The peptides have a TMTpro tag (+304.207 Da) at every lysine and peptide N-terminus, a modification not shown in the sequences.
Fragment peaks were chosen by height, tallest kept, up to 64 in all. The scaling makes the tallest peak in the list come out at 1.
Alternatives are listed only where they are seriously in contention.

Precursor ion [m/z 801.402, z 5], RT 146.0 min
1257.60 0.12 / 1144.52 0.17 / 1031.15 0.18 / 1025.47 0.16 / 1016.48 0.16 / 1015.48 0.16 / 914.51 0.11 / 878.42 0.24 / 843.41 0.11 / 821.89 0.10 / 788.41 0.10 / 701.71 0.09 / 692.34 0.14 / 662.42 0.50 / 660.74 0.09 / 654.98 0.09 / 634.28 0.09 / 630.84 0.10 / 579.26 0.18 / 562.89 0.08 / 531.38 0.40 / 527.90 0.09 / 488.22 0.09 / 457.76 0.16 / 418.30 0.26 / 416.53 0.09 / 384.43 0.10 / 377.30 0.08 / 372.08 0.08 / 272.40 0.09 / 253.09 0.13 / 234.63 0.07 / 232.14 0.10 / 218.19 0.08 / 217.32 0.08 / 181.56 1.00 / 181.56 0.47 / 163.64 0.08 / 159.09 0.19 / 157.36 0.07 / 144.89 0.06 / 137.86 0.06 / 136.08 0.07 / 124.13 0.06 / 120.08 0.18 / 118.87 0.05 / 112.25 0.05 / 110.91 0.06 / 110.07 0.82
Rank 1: IIMHDPFAMRPFFGYNFGHYLEHWLSMEGR, probability 0.90
Elemental formula: C182[13C]7H265N45[15N]2O44S3; Calculated monoisotopic mass: 4001.9281 Da; Backbone bonds with an ion: 11 of 29; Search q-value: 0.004; Residues the ladder does not order: H4-D5, P6-Y20, S26-E28, G29-R30
Annotated peaks: y2 at 232.14 | y5 at 579.26 | y6 at 692.34 | y7 at 878.42 | y8 at 1015.48 | y9 at 1144.52 | y10 at 1257.60 | b1 at 418.30 | b2 at 531.38 | b3 at 662.42 | b5 at 914.51 | b5++ at 457.76 | HD internal at 253.09 | imm. H at 110.07 | imm. F at 120.08 | imm. Y at 136.08 | imm. W at 159.09 | y8 13C at 1016.48

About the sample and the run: Material from Homo sapiens was analysed. Sample conditions: strain: HEK293T; material: cell lysate; extract: DBIA-labelled cysteine peptides, streptavidin enrichment. The proteins had been digested by trypsin. Instrument: Orbitrap Eclipse (fragmentation by HCD).